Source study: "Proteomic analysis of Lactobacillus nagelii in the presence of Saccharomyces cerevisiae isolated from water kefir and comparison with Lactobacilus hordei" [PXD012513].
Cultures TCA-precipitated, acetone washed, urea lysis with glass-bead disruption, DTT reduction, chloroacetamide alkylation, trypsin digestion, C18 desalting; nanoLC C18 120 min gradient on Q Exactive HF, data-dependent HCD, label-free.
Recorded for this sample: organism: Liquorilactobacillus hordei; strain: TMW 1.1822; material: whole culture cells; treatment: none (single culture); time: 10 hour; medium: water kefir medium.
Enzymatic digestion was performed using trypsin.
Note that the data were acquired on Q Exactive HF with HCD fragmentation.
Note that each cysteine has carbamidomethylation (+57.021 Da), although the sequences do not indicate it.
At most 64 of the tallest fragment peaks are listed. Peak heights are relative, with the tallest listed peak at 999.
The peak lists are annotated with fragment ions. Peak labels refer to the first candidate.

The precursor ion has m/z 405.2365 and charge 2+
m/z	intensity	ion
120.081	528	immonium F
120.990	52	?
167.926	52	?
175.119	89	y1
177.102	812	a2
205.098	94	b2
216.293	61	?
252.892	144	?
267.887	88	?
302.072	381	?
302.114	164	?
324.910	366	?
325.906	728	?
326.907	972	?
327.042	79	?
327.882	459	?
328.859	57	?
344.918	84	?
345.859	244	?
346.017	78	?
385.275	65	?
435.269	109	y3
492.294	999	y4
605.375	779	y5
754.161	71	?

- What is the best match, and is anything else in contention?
  GFIGFIR, probability 0.98

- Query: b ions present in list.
  b2.